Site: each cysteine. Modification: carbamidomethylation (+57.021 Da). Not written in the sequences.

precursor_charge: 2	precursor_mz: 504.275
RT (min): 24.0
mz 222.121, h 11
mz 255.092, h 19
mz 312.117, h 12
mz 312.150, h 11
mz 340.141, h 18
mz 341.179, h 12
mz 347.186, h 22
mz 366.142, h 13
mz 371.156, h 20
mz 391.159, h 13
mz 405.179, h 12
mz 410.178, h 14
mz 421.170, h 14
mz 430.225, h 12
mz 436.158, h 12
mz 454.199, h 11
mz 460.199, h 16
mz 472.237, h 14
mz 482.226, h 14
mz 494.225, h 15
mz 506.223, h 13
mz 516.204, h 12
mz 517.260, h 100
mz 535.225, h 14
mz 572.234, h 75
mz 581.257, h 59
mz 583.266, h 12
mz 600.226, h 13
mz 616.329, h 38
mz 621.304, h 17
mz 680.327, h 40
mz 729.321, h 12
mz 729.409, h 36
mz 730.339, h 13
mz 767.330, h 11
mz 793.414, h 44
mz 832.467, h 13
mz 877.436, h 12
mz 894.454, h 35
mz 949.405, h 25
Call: ITIVSM(+15.99)AEK, very strong
Formula: C43H78N10O15S | Share of listed intensity explained: 48% | Bond coverage: 6 of 8 | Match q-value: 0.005 | Neutral mass: 1006.535 Da | Residues the ladder does not order: A7-K9
Peak assignments: 347.186 [y3], 405.179 [VSM(+15.99)A internal], 430.225 [y4-64], 494.225 [y4], 517.260 [y5-64], 581.257 [y5], 616.329 [y6-64], 680.327 [y6], 729.409 [y7-64], 793.414 [y7], 877.436 [y8-17], 894.454 [y8]

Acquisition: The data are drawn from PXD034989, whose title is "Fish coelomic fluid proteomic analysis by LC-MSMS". The peptides result from digestion with trypsin. MS/MS acquired on timsTOF Pro.